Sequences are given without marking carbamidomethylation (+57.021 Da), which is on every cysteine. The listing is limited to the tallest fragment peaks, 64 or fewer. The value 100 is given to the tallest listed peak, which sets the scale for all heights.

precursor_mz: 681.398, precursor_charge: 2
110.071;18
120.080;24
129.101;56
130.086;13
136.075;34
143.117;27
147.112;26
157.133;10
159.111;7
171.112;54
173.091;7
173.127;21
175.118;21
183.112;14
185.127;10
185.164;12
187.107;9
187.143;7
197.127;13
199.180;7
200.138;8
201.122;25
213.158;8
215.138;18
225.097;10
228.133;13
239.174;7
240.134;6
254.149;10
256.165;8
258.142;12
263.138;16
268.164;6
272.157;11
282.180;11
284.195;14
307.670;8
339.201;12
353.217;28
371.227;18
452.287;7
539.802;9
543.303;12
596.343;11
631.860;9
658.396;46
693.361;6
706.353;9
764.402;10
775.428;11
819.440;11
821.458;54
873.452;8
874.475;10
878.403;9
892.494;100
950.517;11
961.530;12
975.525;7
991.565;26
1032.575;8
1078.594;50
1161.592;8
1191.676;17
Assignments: 892.494 -> y8+ | 129.101 -> y1-H2O+ | 821.458 -> y7+ | 171.112 -> b2+ | 1078.594 -> y10+ | 658.396 -> y6+ | 136.075 -> immonium Y | 353.217 -> b4-H2O+ | 143.117 -> a2+ | 991.565 -> y9+ | 147.112 -> y1+ | 201.122 -> int. LS | 173.127 -> int. LS-CO | 371.227 -> b4+ | 1191.676 -> y11+ | 284.195 -> b3+ | 183.112 -> int. LS-H2O | 228.133 -> int. LN | 130.086 -> y1-NH3+ | 258.142 -> int. SVA | 596.343 -> y11++ | 272.157 -> int. ALS | 254.149 -> int. ALS-H2O | 185.127 -> int. AL | 157.133 -> int. AL-CO | 631.860 -> y12++ | 539.802 -> y10++ | 187.107 -> int. SV | 200.138 -> int. LN-CO | 159.111 -> int. SV-CO | 452.287 -> b5-H2O+ | 240.134 -> int. SVA-H2O
Suggested sequence: VALSVAYGALNRK
Confidence in the match: 99%
Lower-ranked matches: none close
Elemental formula: C61H104N18O17; Monoisotopic mass: 1360.7827 Da; Explained intensity: 69%; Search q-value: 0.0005

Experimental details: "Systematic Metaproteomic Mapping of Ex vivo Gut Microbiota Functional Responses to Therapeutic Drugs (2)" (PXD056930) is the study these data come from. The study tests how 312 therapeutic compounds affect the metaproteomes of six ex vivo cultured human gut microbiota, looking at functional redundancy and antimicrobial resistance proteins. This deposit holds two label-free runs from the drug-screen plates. Proteolysis: trypsin. Instrument used: Orbitrap Exploris 480. Fragmentation used: HCD.